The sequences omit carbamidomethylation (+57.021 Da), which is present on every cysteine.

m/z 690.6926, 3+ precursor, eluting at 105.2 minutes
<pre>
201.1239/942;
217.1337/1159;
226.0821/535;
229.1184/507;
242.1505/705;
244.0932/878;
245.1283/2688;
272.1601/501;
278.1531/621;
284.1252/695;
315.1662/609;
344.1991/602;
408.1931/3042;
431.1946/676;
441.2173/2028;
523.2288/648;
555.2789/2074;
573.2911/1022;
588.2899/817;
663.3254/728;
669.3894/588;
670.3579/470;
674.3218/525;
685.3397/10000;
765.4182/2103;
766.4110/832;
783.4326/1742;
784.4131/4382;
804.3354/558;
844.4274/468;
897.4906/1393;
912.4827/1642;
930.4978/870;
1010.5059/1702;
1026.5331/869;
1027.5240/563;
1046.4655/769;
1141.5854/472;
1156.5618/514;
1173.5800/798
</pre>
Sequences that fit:
- ESLKDPLFNEIVPFYMK: firm
Theoretical neutral mass: 2069.0544 Da
Precursor error: +0.8 ppm
Explained intensity: 80%
Measured neutral mass: 2069.056 Da
Ions assigned:
ion	m/z
SL internal	201.1239
PF-CO internal	217.1337
NE-H2O internal	226.0821
NE internal	244.0932
PF internal	245.1283
y2+	278.1531
VPF internal	344.1991
PFY internal	408.1931
y3+	441.2173
b5-H2O+	555.2789
b5+	573.2911
y4+	588.2899
y5+	685.3397
b7-H2O+	765.4182
b7-NH3+	766.4110
b7+	783.4326
y6+	784.4131
y7+	897.4906
b8-H2O+	912.4827
b8+	930.4978
y8+	1026.5331
b9-NH3+	1027.5240
b10-NH3+	1156.5618
b10+	1173.5800

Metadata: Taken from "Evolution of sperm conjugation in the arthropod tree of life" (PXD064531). Conditions of this sample: organism: Cuerna striata; material: spermatostyles (pooled from several males); extract: SDS-PAGE gel slice, in-gel tryptic digest; fraction: gel slice 4. Proteolytic enzyme: trypsin. MS/MS acquired on Orbitrap Fusion Lumos.